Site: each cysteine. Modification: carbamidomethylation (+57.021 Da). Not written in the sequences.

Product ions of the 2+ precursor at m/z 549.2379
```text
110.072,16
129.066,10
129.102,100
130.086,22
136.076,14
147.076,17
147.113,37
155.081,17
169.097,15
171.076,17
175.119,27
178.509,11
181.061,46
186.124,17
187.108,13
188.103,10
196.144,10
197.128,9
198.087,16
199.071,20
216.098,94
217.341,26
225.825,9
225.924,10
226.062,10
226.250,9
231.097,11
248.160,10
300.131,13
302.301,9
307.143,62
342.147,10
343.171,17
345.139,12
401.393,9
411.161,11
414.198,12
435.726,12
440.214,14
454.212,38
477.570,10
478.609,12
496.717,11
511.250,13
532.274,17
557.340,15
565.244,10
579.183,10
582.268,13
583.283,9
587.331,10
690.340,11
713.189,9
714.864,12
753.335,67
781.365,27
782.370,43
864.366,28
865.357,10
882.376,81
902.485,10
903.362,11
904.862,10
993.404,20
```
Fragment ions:
y1: 147.113
y2: 307.143
y3: 454.212
y4: 582.268
y6: 753.335
y7: 882.376
b2: 216.098
b3: 345.139
y1-H2O: 129.102
y1-NH3: 130.086
y4-NH3: 565.244
y7-H2O: 864.366
y7-NH3: 865.357
y8-NH3: 993.404
y8-H2O++: 496.717
b2-H2O: 198.087
b2-NH3: 199.071
a2: 188.103
int(GNQ): 300.131
Interpretation: SQEGNQFCK (99%)
Modified residues: only the fixed ones; Mass error: +0.4 ppm; Explained intensity: 51%; Bonds covered: 6 of 8; Source protein: Peptide chain release factor erf arf subunit 1 (A0A0F7SI47); Species: Phaffia rhodozyma; Residues the ladder does not order: S1-Q2, G4-N5

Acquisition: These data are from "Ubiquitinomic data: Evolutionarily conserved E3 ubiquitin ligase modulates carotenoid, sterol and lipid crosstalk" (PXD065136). Organism: Phaffia rhodozyma. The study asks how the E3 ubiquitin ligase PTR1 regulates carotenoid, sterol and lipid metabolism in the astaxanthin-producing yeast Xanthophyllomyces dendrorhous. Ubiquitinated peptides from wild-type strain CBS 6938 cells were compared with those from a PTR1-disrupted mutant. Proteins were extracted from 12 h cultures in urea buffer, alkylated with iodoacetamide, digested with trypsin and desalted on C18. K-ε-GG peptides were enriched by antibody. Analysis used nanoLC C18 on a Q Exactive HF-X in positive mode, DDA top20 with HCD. The sample: strain: CBS 6938; material: cells; time: 12 h culture; extract: K-ε-GG ubiquitin remnant peptide enrichment. Protein digestion was performed with trypsin. Recorded with HCD fragmentation (instrument: Q Exactive HF-X).